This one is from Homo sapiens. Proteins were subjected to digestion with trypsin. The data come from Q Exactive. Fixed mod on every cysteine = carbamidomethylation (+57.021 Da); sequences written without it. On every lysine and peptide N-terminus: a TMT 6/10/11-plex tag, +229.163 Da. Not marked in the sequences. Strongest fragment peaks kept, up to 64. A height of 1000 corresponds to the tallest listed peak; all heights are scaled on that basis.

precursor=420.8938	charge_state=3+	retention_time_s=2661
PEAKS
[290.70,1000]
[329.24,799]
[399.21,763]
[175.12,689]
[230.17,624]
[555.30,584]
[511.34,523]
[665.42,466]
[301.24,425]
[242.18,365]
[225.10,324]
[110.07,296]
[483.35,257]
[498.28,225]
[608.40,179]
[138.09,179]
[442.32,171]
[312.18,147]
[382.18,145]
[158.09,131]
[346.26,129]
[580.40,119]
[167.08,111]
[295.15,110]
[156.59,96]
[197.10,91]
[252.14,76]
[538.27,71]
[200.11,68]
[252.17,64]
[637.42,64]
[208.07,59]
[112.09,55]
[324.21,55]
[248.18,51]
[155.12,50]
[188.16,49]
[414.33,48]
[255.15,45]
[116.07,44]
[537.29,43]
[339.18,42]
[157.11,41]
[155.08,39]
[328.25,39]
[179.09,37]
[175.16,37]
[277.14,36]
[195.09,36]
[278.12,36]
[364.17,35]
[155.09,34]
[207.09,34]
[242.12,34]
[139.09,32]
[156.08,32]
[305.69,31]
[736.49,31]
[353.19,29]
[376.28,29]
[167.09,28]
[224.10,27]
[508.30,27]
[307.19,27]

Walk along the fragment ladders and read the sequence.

Given a precursor m/z of 420.8938 and a charge of 3+, the neutral mass equals 1259.660 Da.

y ladder as read from the C-terminus, with water plus a proton (19.018) as the base:
y1 175.12: +156.10 = R
y2 312.18: +137.06 = H
y3 399.21: +87.03 = S
y4 498.28: +99.07 = V
y5 555.30: +57.02 = G
Last y -> MH+ (whole peptide): 705.37 = a gap of unknown composition

The b ladder begins at 1.007 (a proton) and is read from the N-terminus:
b1 329.24: +328.23 = V with the terminal +229.16
b2 442.32: +113.08 = L/I

Joining the ladders at b 442.32 and y 555.30: 264.05 = a gap of unknown composition

Together the steps give VL[gap 264.05]GVSHR, with each open stretch written as its mass. L is written for L/I.

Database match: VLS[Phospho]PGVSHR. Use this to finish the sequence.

S[Phospho]P accounts for the 264.05 gap (calc. 264.051).
The peptide's calculated mass is 1259.659 Da.

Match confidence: high
Peak identities: 110.07 -> imm(H); 112.09 -> imm(R-17); 155.08 -> internal PG; 156.59 -> y2^2+; 157.11 -> y1-18; 158.09 -> y1-17; 175.12 -> y1; 197.10 -> internal SH-28; 200.11 -> y3^2+; 207.09 -> internal SH-18; 225.10 -> internal SH; 230.17 -> tag ion; 295.15 -> y2-17; 301.24 -> a1; 312.18 -> y2; 329.24 -> b1; 382.18 -> y3-17; 399.21 -> y3; 414.33 -> a2; 442.32 -> b2; 498.28 -> y4; 511.34 -> b3-98; 537.29 -> y5-18; 538.27 -> y5-17; 555.30 -> y5; 608.40 -> b4-98; 665.42 -> b5-98